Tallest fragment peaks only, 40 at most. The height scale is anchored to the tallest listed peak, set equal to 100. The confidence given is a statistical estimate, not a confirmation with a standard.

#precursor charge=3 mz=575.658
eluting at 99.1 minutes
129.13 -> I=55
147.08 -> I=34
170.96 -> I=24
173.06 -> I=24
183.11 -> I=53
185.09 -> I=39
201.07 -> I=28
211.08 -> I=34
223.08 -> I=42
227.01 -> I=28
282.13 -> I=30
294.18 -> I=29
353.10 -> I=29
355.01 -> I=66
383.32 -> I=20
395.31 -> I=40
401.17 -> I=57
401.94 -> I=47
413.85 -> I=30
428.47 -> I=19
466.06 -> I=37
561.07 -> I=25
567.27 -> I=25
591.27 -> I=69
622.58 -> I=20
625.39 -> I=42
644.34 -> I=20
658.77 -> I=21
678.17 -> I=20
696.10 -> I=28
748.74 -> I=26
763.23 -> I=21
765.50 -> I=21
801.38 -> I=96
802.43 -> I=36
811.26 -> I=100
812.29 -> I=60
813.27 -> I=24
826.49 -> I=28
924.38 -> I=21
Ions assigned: 811.26 [b7], 801.38 [y7], 591.27 [y5], 812.29 [b7 iso1], 401.17 [y7++], 129.13 [y1-H2O], 466.06 [b4], 802.43 [y7 iso1], 147.08 [y1], 294.18 [y2], 353.10 [b3], 696.10 [b6], 567.27 [b5], 924.38 [b8], 678.17 [b6-H2O or y12-H2O++]
Match: HNTLTEDIPIAIIFK
Est. probability: 0.99
PTMs: none; Formula: C80H129N19O23; Taxon: Xenopus laevis; Precursor neutral mass: 1723.952 Da; Residues whose order the peaks leave open: H1-T3, P9-I10, A11-I13

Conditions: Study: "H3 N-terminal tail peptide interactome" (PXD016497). The sample was prepared from Xenopus laevis. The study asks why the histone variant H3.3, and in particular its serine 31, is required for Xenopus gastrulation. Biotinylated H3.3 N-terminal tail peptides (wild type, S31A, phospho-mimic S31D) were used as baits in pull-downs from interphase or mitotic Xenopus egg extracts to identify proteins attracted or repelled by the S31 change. The peptides result from digestion with trypsin. Acquired on Orbitrap Fusion with HCD. Fragment m/z values are accurate only to about 0.5.